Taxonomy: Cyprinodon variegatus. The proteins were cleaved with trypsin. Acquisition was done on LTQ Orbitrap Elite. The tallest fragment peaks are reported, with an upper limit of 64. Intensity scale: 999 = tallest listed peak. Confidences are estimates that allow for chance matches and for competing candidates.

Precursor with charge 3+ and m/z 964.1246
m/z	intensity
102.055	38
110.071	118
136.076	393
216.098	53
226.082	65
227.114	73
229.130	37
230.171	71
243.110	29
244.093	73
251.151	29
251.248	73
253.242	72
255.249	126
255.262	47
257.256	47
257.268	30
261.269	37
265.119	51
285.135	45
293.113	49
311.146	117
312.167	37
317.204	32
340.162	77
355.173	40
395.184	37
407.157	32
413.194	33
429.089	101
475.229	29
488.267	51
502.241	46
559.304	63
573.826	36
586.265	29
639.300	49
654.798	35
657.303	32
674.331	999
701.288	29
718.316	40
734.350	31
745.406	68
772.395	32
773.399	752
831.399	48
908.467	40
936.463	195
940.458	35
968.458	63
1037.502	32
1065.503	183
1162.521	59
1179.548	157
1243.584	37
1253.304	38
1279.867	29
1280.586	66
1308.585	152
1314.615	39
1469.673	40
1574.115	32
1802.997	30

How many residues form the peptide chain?
Number of residues: 24.

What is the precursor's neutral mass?
The m/z less the proton mass (1.00728), all multiplied by 3, is 2889.352 Da.

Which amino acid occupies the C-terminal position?
The residue is histidine (H).

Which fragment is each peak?
227.114 y2 +AH; 355.173 y3 +Q; 502.241 y4 +F; 639.300 y5 +H; 317.204 b1 +(+229.16)-S; 488.267 b3 +GN; 559.304 b4 +A; 674.331 b5 +D; 773.399 b6 +V; 936.463 b7 +Y; 1065.503 b8 +E; 1179.548 b9 +N; 1308.585 b10 +E; 243.110 y4-NH3++; 657.303 b5-NH3; 1162.521 b9-NH3; 745.406 a6; 908.467 a7; 216.098 int. TN; 226.082 int. EN-H2O; 244.093 int. EN; 251.151 int. LH; 265.119 int. YT; 285.135 int. HF; 293.113 int. YE; 340.162 int. PGGQ; 407.157 int. YEN; 413.194 int. HFQ; 102.055 imm(E); 110.071 imm(H); 136.076 imm(Y); 230.171 whole tag

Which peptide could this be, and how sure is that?
(+229.16)-SGNADVYENEIPGGQYTNLHFQAH (confidence 99%)

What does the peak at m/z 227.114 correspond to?
At m/z 227.114: y2, corresponding to the last 2 residues (AH), charge 1+.

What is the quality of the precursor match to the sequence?
The error is 0.0 ppm relative to the theoretical m/z of 964.1246.